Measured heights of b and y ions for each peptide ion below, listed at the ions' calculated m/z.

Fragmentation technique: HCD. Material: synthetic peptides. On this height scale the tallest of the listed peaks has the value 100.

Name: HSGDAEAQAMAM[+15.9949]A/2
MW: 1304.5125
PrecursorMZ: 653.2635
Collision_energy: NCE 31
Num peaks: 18
225.0982 8 b2
237.0903 68 y2
308.1275 47 y3
334.6353 20 b7++
397.1466 11 b4
398.6646 28 b8++
434.1832 100 b9++
439.1680 10 y4
468.1837 7 b5
499.7035 22 b10++
510.2051 5 y5
535.2220 18 b11++
597.2263 18 b6
668.2634 19 b7
796.3220 37 b8
867.3591 82 b9
998.3996 37 b10
1069.4368 34 b11

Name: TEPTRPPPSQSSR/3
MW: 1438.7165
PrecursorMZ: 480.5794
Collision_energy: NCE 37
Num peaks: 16
175.1190 6 y1
231.0975 13 b2
262.1510 2 y2
331.1668 1 y6++
349.1830 4 y3
379.6932 5 y7++
428.2196 8 y8++
477.2416 4 y4
506.2701 4 y9++
556.7940 12 y10++
564.2736 7 y5
605.3204 100 y11++
661.3264 10 y6
669.8417 1 y12++
758.3792 5 y7
855.4319 33 y8

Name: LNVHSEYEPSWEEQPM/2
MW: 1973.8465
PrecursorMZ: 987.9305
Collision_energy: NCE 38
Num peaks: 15
150.0583 11 y1
228.1343 10 b2
247.1111 100 y2
327.2027 2 b3
375.1697 2 y3
464.2616 20 b4
535.2511 1 b9++
551.2936 15 b5
680.3362 20 b6
843.3995 16 b7
972.4421 34 b8
1069.4949 2 b9
1156.5270 5 b10
1342.6062 2 b11
1471.6488 2 b12

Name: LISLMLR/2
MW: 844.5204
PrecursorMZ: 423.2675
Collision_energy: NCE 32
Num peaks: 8
175.1190 14 y1
227.1754 8 b2
288.2030 3 y2
314.2074 1 b3
419.2435 6 y3
532.3276 6 y4
619.3596 100 y5
732.4437 12 y6

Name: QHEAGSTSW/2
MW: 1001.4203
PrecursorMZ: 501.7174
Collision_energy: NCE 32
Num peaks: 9
205.0972 100 y1
266.1248 17 b2
292.1292 56 y2
395.1674 20 b3
466.2045 6 b4
523.2260 14 b5
610.2579 11 b6
711.3057 12 b7
798.3376 17 b8

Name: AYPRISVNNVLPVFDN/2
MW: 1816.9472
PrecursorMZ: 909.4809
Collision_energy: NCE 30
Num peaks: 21
133.0608 12 y1
235.1077 6 b2
248.0877 9 y2
395.1561 33 y3
488.2616 2 b4
494.2245 2 y4
508.2696 8 b9++
557.8038 9 b10++
591.2773 93 y5
601.3456 2 b5
614.3458 2 b11++
662.8723 3 b12++
688.3777 2 b6
704.3614 15 y6
787.4461 3 b7
843.4541 1 b15++
901.4890 4 b8
1015.5320 9 b9
1114.6003 23 b10
1227.6844 100 b11
1423.8057 12 b13

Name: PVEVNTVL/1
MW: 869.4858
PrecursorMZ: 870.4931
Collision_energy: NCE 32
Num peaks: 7
197.1284 32 b2
231.1703 2 y2
326.1711 100 b3
425.2395 50 b4
539.2824 21 b5
640.3301 15 b6
739.3985 6 b7

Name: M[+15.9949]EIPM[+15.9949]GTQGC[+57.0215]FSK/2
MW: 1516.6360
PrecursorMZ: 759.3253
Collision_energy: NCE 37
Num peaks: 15
147.1128 9 y1
234.1448 16 y2
277.0853 100 b2
381.2133 11 y3
390.1693 90 b3
516.2179 2 y9++
541.2439 11 y4
564.7443 18 y10++
598.2654 30 y5
726.3239 10 y6
827.3716 10 y7
884.3931 44 y8
977.4067 2 b9
1031.4285 8 y9
1128.4812 30 y10